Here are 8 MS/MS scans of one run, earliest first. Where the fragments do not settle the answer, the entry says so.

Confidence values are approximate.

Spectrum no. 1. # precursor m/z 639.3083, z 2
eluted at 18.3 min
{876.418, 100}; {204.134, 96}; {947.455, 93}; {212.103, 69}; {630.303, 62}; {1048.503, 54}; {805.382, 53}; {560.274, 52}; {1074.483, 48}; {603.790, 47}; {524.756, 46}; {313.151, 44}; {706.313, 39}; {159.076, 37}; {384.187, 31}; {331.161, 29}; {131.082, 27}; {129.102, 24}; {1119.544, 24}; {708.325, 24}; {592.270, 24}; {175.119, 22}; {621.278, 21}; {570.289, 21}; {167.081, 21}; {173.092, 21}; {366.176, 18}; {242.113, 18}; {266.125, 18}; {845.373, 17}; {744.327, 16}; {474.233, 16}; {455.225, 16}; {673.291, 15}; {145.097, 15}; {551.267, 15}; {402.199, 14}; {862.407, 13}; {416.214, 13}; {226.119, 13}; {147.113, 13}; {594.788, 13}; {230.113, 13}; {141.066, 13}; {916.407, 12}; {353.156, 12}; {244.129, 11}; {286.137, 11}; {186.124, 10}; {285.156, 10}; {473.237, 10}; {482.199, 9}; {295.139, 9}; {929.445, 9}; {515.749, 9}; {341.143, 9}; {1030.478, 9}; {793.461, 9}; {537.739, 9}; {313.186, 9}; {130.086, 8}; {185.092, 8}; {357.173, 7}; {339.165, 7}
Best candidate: unidentified
Neutral mass: 1276.602 Da

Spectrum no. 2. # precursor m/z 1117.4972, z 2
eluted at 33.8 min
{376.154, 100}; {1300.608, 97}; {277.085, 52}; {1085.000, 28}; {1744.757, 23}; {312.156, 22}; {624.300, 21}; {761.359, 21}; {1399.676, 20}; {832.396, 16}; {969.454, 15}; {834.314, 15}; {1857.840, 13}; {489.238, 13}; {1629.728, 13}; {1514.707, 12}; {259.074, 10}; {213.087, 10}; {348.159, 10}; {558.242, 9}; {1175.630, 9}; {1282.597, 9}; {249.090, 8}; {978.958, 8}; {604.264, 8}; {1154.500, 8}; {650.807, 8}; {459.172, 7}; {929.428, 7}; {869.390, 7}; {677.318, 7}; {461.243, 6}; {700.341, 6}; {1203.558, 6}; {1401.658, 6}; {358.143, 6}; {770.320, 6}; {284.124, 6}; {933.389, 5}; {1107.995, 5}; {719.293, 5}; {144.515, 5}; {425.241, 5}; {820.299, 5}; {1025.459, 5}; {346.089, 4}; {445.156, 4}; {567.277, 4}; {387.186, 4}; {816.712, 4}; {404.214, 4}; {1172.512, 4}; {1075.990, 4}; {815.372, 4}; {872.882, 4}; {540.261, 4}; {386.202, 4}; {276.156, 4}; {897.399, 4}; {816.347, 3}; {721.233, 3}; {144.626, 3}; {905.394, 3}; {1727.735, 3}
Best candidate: M[Oxidation]EVIDDDVPSFHAHGYQEK with an M+1 precursor
Assignment confidence: very strong, 99%
PTMs: oxidation on M1 | Cleavages seen: 15 of 18 | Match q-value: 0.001 | Protein's organism: Bos taurus | Neutral mass: 2232.980 Da (M+1 peak)
Peaks accounted for:
{376.154, 100} b3; {1300.608, 97} y11; {277.085, 52} b2; {1085.000, 28} p-CH4SO²⁺; {1744.757, 23} y15; {312.156, 22} b3-CH4SO; {624.300, 21} y5; {761.359, 21} y6; {1399.676, 20} y12; {832.396, 16} y7; {969.454, 15} y8; {834.314, 15} b7; {1857.840, 13} y16; {489.238, 13} b4; {1629.728, 13} y14; {1514.707, 12} y13; {259.074, 10} b2-H2O; {213.087, 10} b2-CH4SO; {348.159, 10} a3; {558.242, 9} none; {1175.630, 9} none; {1282.597, 9} y11-H2O; {249.090, 8} a2; {978.958, 8} y17²⁺; {604.264, 8} b5; {1154.500, 8} none; {650.807, 8} y11²⁺; {459.172, 7} int(IDDD); {929.428, 7} y16²⁺; {869.390, 7} b8-CH4SO; {677.318, 7} int(PSFHAH); {461.243, 6} a4; {700.341, 6} y12²⁺; {1203.558, 6} y10; {1401.658, 6} none; {358.143, 6} b3-H2O; {770.320, 6} b7-CH4SO; {284.124, 6} none; {933.389, 5} b8; {1107.995, 5} p-H2O²⁺; {719.293, 5} b6; {144.515, 5} none; {425.241, 5} b4-CH4SO; {820.299, 5} none; {1025.459, 5} none; {346.089, 4} int(DDD); {445.156, 4} int(DDDV); {567.277, 4} y4; {387.186, 4} y3-NH3; {816.712, 4} none; {404.214, 4} y3; {1172.512, 4} none; {1075.990, 4} none; {815.372, 4} y14²⁺; {872.882, 4} y15²⁺; {540.261, 4} none; {386.202, 4} y3-H2O; {276.156, 4} y2; {897.399, 4} none; {816.347, 3} none; {721.233, 3} none; {144.626, 3} none; {905.394, 3} a8; {1727.735, 3} y15-NH3

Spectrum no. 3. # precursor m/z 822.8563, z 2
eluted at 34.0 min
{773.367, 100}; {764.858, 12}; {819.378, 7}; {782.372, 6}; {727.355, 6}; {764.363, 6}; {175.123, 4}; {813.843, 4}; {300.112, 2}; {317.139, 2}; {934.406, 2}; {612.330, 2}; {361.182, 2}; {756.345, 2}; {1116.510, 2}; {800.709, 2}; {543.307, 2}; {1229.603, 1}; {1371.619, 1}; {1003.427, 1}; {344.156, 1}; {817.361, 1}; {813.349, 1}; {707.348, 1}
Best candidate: C[Carbamidomethyl]RLLS[Phospho]DC[Carbamidomethyl]ANIGER with an M+1 precursor
Assignment confidence: very strong, 99%
PTMs: carbamidomethylation on C1, phosphorylation on S5 and carbamidomethylation on C7 | Cleavages seen: 5 of 12 | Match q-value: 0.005 | Protein's organism: Bos taurus | Neutral mass: 1643.698 Da (M+1 peak)
Peaks accounted for:
{773.367, 100} p-H3PO4²⁺; {764.858, 12} none; {819.378, 7} y7; {782.372, 6} none; {727.355, 6} b6-H3PO4; {764.363, 6} none; {175.123, 4} none; {813.843, 4} p-NH3²⁺; {300.112, 2} b2-NH3; {317.139, 2} b2; {934.406, 2} y8; {612.330, 2} b5-H3PO4; {361.182, 2} y3; {756.345, 2} none; {1116.510, 2} y10-H3PO4; {800.709, 2} none; {543.307, 2} b4; {1229.603, 1} y11-H3PO4; {1371.619, 1} b12-H3PO4; {1003.427, 1} y9-H3PO4; {344.156, 1} y3-NH3; {817.361, 1} none; {813.349, 1} p-H2O²⁺; {707.348, 1} none

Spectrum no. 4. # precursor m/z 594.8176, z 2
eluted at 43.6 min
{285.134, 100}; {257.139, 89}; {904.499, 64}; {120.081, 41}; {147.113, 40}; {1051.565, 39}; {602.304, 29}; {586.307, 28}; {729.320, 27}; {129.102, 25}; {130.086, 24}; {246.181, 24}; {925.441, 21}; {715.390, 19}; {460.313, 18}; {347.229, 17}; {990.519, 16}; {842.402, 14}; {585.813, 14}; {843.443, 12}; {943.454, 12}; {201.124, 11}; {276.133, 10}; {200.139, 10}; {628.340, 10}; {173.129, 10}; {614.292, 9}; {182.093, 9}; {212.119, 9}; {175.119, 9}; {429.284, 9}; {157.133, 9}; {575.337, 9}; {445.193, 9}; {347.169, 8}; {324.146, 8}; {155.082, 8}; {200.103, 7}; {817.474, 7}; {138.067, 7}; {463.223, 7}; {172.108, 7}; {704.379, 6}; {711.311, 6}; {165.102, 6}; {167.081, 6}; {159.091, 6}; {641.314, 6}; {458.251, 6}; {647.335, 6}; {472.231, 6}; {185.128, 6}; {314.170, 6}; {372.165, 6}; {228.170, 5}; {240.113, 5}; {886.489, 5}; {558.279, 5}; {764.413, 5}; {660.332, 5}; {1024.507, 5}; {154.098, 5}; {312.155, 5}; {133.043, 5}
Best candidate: HFSLEDLTVK
Assignment confidence: moderate, 75%
Neutral mass: 1187.621 Da
Peaks accounted for:
{285.134, 100} b2; {257.139, 89} a2; {904.499, 64} y8; {120.081, 41} imm F; {147.113, 40} y1; {1051.565, 39} y9; {602.304, 29} none; {586.307, 28} p-NH3²⁺; {729.320, 27} b6; {129.102, 25} y1-H2O; {130.086, 24} y1-NH3; {246.181, 24} y2; {925.441, 21} b8-H2O; {715.390, 19} none; {460.313, 18} y4; {347.229, 17} y3; {990.519, 16} none; {842.402, 14} b7; {585.813, 14} p-H2O²⁺; {843.443, 12} none; {943.454, 12} b8; {201.124, 11} int(SL); {276.133, 10} none; {200.139, 10} none; {628.340, 10} none; {173.129, 10} int(SL-CO); {614.292, 9} b5; {182.093, 9} none; {212.119, 9} none; {175.119, 9} none; {429.284, 9} none; {157.133, 9} none; {575.337, 9} y5; {445.193, 9} int(SLED); {347.169, 8} none; {324.146, 8} none; {155.082, 8} none; {200.103, 7} none; {817.474, 7} y7; {138.067, 7} none; {463.223, 7} b8-H2O²⁺; {172.108, 7} none; {704.379, 6} y6; {711.311, 6} b6-H2O; {165.102, 6} none; {167.081, 6} none; {159.091, 6} none; {641.314, 6} none; {458.251, 6} none; {647.335, 6} none; {472.231, 6} b8²⁺; {185.128, 6} none; {314.170, 6} none; {372.165, 6} b3; {228.170, 5} y2-H2O; {240.113, 5} none; {886.489, 5} y8-H2O; {558.279, 5} none; {764.413, 5} none; {660.332, 5} none; {1024.507, 5} b9-H2O; {154.098, 5} none; {312.155, 5} none; {133.043, 5} none

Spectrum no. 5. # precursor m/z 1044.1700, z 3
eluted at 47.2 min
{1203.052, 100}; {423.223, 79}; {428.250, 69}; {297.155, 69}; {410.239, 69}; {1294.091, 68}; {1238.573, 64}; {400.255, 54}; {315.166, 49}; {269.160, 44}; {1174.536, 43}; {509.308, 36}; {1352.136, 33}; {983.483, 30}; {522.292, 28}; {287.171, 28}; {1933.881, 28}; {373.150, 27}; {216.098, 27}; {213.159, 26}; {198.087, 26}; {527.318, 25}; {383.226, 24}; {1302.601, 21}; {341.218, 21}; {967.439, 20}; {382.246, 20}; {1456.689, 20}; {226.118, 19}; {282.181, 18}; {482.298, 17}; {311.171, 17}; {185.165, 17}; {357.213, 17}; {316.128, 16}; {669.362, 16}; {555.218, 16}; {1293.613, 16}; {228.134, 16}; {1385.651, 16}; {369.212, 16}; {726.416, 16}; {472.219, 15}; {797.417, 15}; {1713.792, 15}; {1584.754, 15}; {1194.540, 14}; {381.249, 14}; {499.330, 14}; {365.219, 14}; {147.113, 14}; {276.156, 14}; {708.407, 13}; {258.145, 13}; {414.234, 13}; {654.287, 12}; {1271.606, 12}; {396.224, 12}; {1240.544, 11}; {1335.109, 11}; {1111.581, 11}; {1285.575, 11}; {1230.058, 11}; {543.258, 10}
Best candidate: AGSVLVQAGPW[Dioxidation]VGYEQANC[Carbamidomethyl]KGEQFVFEK
Assignment confidence: strong, 85%
PTMs: dioxidation on W11 and carbamidomethylation on C19 | Mass error: +0.5 ppm | Cleavages seen: 21 of 27 | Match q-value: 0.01 | Protein's organism: Bos taurus | Neutral mass: 3129.488 Da
Peaks accounted for:
{1203.052, 100} y20²⁺; {423.223, 79} y3; {428.250, 69} b5; {297.155, 69} b4-H2O; {410.239, 69} b5-H2O; {1294.091, 68} y22-NH3²⁺; {1238.573, 64} y21²⁺; {400.255, 54} a5; {315.166, 49} b4; {269.160, 44} none; {1174.536, 43} y19²⁺; {509.308, 36} b6-H2O; {1352.136, 33} y23²⁺; {983.483, 30} y8; {522.292, 28} y4; {287.171, 28} a4; {1933.881, 28} y16; {373.150, 27} int(GPW[Dioxidation]); {216.098, 27} b3; {213.159, 26} int(VL); {198.087, 26} b3-H2O; {527.318, 25} b6; {383.226, 24} none; {1302.601, 21} y22²⁺; {341.218, 21} int(LVQ); {967.439, 20} y16²⁺; {382.246, 20} none; {1456.689, 20} y12; {226.118, 19} int(AGP); {282.181, 18} none; {482.298, 17} none; {311.171, 17} none; {185.165, 17} int(VL-CO); {357.213, 17} int(GSVL); {316.128, 16} int(PW[Dioxidation]); {669.362, 16} y5; {555.218, 16} none; {1293.613, 16} none; {228.134, 16} int(VQ); {1385.651, 16} y11; {369.212, 16} none; {726.416, 16} b8; {472.219, 15} int(GPW[Dioxidation]V); {797.417, 15} y6; {1713.792, 15} y14; {1584.754, 15} y13; {1194.540, 14} y20-NH3²⁺; {381.249, 14} none; {499.330, 14} none; {365.219, 14} none; {147.113, 14} y1; {276.156, 14} y2; {708.407, 13} b8-H2O; {258.145, 13} y2-H2O; {414.234, 13} none; {654.287, 12} none; {1271.606, 12} y10; {396.224, 12} none; {1240.544, 11} none; {1335.109, 11} none; {1111.581, 11} y9; {1285.575, 11} none; {1230.058, 11} y21-NH3²⁺; {543.258, 10} none

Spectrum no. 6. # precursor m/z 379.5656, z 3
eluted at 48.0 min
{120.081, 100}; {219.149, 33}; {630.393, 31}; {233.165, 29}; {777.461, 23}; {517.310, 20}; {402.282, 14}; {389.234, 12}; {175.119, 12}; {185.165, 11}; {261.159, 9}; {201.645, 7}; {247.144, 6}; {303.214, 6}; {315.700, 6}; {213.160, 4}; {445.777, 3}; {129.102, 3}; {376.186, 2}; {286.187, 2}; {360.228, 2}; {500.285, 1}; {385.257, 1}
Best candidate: unidentified
Neutral mass: 1135.675 Da

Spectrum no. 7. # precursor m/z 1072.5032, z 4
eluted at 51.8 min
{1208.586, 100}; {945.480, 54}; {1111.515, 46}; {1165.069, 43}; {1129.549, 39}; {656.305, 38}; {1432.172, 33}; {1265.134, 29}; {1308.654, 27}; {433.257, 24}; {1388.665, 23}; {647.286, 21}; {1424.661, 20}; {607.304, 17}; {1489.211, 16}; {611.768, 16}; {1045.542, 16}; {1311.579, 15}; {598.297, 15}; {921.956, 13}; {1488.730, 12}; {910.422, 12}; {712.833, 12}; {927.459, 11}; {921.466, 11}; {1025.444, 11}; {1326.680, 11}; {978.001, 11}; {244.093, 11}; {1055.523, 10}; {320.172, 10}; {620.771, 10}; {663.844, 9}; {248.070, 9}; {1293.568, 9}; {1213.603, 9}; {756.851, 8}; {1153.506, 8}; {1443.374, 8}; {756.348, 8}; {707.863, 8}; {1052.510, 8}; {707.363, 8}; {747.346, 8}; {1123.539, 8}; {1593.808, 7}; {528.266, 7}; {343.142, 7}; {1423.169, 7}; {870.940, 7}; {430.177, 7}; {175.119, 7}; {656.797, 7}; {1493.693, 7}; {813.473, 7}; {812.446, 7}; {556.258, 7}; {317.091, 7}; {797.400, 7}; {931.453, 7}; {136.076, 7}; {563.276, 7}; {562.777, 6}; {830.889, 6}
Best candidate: YRLPS[Phospho]NVDQSALSC[Carbamidomethyl]SLSADGMLTFSGPKIPSGVDAGHSER
Assignment confidence: strong, 95%
PTMs: phosphorylation on S5 and carbamidomethylation on C14 | Mass error: +1.5 ppm | Cleavages seen: 21 of 39 | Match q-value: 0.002 | Protein's organism: Bos taurus | Neutral mass: 4285.984 Da
Peaks accounted for:
{1208.586, 100} y24²⁺; {945.480, 54} none; {1111.515, 46} y11; {1165.069, 43} y23²⁺; {1129.549, 39} y22²⁺; {656.305, 38} y6; {1432.172, 33} y28²⁺; {1265.134, 29} y25²⁺; {1308.654, 27} y26²⁺; {433.257, 24} b3; {1388.665, 23} y27²⁺; {647.286, 21} b11-H2O²⁺; {1424.661, 20} b12; {607.304, 17} b11-H3PO4²⁺; {1489.211, 16} none; {611.768, 16} b10-H2O²⁺; {1045.542, 16} none; {1311.579, 15} b11; {598.297, 15} none; {921.956, 13} none; {1488.730, 12} y29²⁺; {910.422, 12} b7; {712.833, 12} b12²⁺; {927.459, 11} b8-H3PO4; {921.466, 11} y18²⁺; {1025.444, 11} b8; {1326.680, 11} b12-H3PO4; {978.001, 11} y19²⁺; {244.093, 11} int(DQ); {1055.523, 10} b9-H3PO4; {320.172, 10} b2; {620.771, 10} b10²⁺; {663.844, 9} b12-H3PO4²⁺; {248.070, 9} int(SC[Carbamidomethyl]); {1293.568, 9} b11-H2O; {1213.603, 9} b11-H3PO4; {756.851, 8} b13²⁺ isotope; {1153.506, 8} b9; {1443.374, 8} none; {756.348, 8} b13²⁺; {707.863, 8} b13-H3PO4²⁺ isotope; {1052.510, 8} b20-H3PO4²⁺; {707.363, 8} b13-H3PO4²⁺; {747.346, 8} b13-H2O²⁺; {1123.539, 8} none; {1593.808, 7} y16; {528.266, 7} b9-H3PO4²⁺; {343.142, 7} none; {1423.169, 7} y28-H2O²⁺; {870.940, 7} y17²⁺; {430.177, 7} none; {175.119, 7} y1; {656.797, 7} none; {1493.693, 7} b13-H2O; {813.473, 7} none; {812.446, 7} b7-H3PO4; {556.258, 7} y11²⁺; {317.091, 7} none; {797.400, 7} y16²⁺; {931.453, 7} none; {136.076, 7} imm Y; {563.276, 7} none; {562.777, 6} none; {830.889, 6} b15-H3PO4²⁺

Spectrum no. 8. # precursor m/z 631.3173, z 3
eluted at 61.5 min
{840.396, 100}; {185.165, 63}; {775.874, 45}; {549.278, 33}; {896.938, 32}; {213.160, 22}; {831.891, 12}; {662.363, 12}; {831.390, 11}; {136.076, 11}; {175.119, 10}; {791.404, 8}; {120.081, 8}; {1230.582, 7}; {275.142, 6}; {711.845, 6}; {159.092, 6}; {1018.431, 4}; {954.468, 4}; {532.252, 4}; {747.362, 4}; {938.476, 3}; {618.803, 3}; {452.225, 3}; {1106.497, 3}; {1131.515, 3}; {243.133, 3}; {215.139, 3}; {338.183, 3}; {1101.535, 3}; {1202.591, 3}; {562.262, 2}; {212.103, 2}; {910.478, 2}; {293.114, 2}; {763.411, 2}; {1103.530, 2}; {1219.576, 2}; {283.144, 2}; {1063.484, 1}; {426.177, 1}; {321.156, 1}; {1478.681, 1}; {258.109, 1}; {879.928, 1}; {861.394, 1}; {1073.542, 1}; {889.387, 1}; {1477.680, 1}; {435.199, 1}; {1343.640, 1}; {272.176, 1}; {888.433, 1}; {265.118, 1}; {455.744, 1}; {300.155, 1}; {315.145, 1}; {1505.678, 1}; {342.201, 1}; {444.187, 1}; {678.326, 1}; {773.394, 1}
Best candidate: no confident match
Neutral mass: 1890.930 Da

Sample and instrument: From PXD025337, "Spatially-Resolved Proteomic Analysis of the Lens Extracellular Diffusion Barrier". Sample from Bos taurus. The study characterises proteins that may form the extracellular diffusion barrier in the bovine lens. Three regions of the lens cortex, defined by dye penetration, were isolated by laser capture microdissection. Soluble and insoluble protein fractions from each region were compared by quantitative proteomics. Laser capture microdissection of three cortical regions; soluble and insoluble fractions prepared; reduction, alkylation, Lys-C/trypsin digestion; LC-MS/MS on Q Exactive Plus. Conditions of this sample: material: lens cortex (laser capture microdissected). Digestion enzyme: trypsin. Instrument: Q Exactive Plus; fragmentation: HCD.